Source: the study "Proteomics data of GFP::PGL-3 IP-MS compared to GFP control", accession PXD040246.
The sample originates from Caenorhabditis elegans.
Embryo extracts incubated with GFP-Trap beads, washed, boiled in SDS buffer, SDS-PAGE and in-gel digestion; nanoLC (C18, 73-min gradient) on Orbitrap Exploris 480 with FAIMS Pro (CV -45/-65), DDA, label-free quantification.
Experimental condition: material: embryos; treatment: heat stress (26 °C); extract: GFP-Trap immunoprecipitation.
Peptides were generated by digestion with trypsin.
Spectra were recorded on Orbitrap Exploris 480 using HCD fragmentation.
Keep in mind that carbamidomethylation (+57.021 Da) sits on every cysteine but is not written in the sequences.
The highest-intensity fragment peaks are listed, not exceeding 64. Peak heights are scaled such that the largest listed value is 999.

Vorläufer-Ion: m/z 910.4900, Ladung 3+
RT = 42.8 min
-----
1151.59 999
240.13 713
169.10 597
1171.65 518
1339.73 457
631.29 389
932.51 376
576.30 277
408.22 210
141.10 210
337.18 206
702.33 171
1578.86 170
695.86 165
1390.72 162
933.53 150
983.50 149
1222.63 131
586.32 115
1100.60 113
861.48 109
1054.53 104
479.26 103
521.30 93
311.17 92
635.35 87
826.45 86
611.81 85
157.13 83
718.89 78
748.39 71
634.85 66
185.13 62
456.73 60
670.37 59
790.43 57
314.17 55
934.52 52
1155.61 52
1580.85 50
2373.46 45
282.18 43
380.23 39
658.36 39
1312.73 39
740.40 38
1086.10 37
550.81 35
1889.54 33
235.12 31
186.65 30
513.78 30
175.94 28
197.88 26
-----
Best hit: AIEVTPHLAPAAPAPAAPAAPIAPEEEK
Confidence in the match: confident, 99%
Could also be: none found
Calculated mass: 2728.4436 Da; Mass error: +1.7 ppm; Bonds covered: 17 of 27; Protein match: MIF4G domain-containing protein (ifg-1, A0A486WX07); Stretches of unproven order: A1-I2, V4-H7, P10-A11, P21-I22, P24-K28
Annotation:
1151.59	y11
240.13	int. APA
169.10	int. AP
1171.65	b12
1339.73	b14
631.29	y5
932.51	b9
576.30	y11(2+)
408.22	int. PAAPA
141.10	int. AP-CO
337.18	int. PAAP
702.33	y6
1578.86	b17
695.86	y14(2+)
1390.72	y14
983.50	y9
1222.63	y12
586.32	b12(2+)
1100.60	b11
861.48	b8
1054.53	y10
479.26	int. PAAPAA
521.30	int. PAAPIA
311.17	int. APAA
635.35	b13(2+) 13C
611.81	y12(2+)
157.13	a2
718.89	b15(2+)
748.39	b7
634.85	b13(2+)
185.13	b2
456.73	y8(2+)
670.37	b14(2+)
314.17	b3
282.18	int. LAP
550.81	b11(2+)
235.12	int. PH